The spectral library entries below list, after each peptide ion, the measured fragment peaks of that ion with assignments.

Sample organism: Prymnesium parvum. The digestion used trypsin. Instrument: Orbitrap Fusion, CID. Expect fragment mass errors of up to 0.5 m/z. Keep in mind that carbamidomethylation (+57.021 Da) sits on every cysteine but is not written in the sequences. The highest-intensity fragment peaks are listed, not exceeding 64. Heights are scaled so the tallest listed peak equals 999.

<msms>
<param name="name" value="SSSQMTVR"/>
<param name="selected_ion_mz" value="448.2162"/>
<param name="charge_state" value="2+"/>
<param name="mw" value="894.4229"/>
<m_z>129.16 136.09 147.12 175.13 176.10 178.10 199.21 216.12 223.13 226.11 227.13 233.11 244.14 246.20 251.07 274.20 288.18 312.21 320.76 335.65 342.20 344.17 352.20 352.71 361.15 361.63 362.15 372.17 375.23 375.84 376.32 377.32 380.18 390.21 392.03 404.74 413.25 421.63 427.20 430.17 430.70 431.24 436.84 437.92 439.22 439.74 440.30 442.35 503.26 504.22 506.28 507.29 517.31 521.24 522.17 619.37 634.38 635.55 646.35 670.25 721.39 722.34 731.34 733.43</m_z>
<y>76 154 178 571 48 83 159 95 228 169 46 60 622 368 327 201 57 88 46 100 53 45 938 359 318 153 158 58 546 48 55 82 53 147 45 57 54 54 53 939 553 233 65 50 920 999 91 69 107 100 382 114 338 130 96 53 200 48 605 230 692 336 69 139</y>
<assignment>"" "" "a(2)" "y(1) or b(2)" "" "" "" "" "" "" "" "" "b(3)-H2O" "" "" "y(2)" "" "" "" "" "" "" "" "" "y(6)++" "" "" "b(4)-H2O" "y(3)" "" "" "" "" "b(4)" "" "y(7)++" "" "" "" "" "" "" "" "" "prec-H2O++" "" "" "" "b(5)-H2O" "" "y(4)" "y(4) iso1" "" "b(5)" "" "" "y(5)" "y(5) iso1" "" "" "y(6)" "y(6) iso1" "" ""</assignment>
</msms>
Chance of being right: 0.99

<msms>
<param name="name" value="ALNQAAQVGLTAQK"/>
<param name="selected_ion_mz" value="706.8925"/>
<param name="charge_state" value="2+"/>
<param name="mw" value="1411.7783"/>
<m_z>275.20 306.32 343.14 346.30 427.18 447.23 498.26 560.36 569.19 570.38 586.44 588.29 591.31 592.23 593.27 598.30 609.72 614.02 614.45 614.85 615.18 617.36 623.66 623.99 634.13 637.23 639.27 642.45 657.96 659.52 666.78 676.34 679.27 688.40 688.88 689.74 694.57 695.09 697.44 697.81 698.47 700.30 716.36 716.71 725.43 779.24 779.55 786.41 796.38 797.29 801.35 813.40 814.02 814.62 844.57 899.50 900.50 915.68 966.61 983.36 986.62 1067.57 1070.56 1266.57</m_z>
<y>208 157 124 271 128 556 312 198 176 155 140 128 167 215 155 156 252 363 264 287 140 999 210 237 130 266 125 133 143 167 242 225 148 483 306 138 262 223 726 824 472 188 470 126 237 179 220 242 584 654 136 374 421 192 375 172 173 506 534 308 367 294 180 319</y>
<assignment>"y(2)" "" "" "y(3)" "b(4)" "y(4)" "b(5)" "y(5)" "b(6)" "" "" "" "" "" "" "" "" "" "" "" "" "y(6)" "" "" "" "" "" "" "" "" "" "" "" "" "" "" "" "" "b(7)" "prec-H2O++" "" "" "y(7)" "" "" "" "" "" "b(8)" "" "" "" "" "" "y(8)" "" "" "y(9)" "b(10)" "" "y(10)" "b(11)" "" "b(13)"</assignment>
</msms>
Chance of being right: 0.99